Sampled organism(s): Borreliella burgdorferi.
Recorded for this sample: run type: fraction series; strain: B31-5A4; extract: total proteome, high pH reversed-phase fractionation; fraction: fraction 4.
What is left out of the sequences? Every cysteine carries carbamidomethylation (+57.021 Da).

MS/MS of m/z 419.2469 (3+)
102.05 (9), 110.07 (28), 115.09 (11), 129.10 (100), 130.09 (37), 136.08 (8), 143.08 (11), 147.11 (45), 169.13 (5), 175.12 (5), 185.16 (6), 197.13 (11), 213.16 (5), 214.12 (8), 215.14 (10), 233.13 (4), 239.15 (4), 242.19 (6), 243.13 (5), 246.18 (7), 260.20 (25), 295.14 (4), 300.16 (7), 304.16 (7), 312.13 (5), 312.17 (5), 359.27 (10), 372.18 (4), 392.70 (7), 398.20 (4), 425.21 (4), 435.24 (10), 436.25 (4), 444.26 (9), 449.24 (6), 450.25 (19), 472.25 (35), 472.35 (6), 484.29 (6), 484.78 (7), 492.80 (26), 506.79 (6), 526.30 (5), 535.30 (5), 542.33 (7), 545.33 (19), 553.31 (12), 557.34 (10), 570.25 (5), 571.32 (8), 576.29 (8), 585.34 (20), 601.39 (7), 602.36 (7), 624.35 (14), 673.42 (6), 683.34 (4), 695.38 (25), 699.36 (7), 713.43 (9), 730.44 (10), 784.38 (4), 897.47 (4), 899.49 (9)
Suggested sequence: unidentified
Precursor neutral mass: 1254.719 Da